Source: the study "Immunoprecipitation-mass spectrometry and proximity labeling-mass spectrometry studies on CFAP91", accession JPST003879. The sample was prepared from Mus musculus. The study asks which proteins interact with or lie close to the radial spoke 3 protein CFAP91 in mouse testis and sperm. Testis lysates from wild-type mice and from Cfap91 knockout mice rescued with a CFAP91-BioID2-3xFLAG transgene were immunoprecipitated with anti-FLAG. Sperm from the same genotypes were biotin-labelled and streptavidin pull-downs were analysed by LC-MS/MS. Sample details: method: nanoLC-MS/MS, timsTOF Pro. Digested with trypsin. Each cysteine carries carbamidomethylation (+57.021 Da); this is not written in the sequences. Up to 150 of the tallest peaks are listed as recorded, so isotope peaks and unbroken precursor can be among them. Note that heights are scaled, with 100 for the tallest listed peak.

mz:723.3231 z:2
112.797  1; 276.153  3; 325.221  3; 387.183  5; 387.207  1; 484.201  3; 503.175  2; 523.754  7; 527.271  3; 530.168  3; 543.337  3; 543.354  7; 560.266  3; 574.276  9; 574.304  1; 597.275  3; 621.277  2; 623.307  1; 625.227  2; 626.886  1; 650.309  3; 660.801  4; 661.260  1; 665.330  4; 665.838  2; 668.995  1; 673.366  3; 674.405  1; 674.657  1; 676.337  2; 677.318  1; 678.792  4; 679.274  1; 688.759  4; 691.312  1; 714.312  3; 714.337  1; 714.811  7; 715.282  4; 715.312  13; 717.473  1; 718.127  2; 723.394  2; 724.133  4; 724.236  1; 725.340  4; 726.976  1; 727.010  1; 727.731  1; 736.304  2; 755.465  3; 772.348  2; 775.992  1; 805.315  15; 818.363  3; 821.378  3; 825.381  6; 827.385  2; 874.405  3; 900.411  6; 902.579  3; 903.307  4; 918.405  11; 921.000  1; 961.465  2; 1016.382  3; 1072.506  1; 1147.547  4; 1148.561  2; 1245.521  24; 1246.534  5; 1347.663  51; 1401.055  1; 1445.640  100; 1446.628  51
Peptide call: TVTKLS(ph)DSEEEK
P(correct): 0.99
Runners-up: none
Modified residues: phosphorylation on S6 | Calculated mass: 1444.6334 Da | Precursor mass error: -1.2 ppm | Order taken from the database: T1-V2, T3-K4, S8-E10, E11-K12
Labelled peaks: 276.153 [y2], 621.277 [y5], 736.304 [y6], 903.307 [y7], 1016.382 [y8], 1245.521 [y10], 543.354 [b5], 825.381 [b7], 805.315 [y7-H3PO4], 918.405 [y8-H3PO4], 523.754 [y9-H3PO4++], 1147.547 [y10-H3PO4], 574.276 [y10-H3PO4++], 1072.506 [b10-H3PO4], 714.312 [p-H2O++], 714.811 [p-NH3++], 1246.534 [y10 iso1]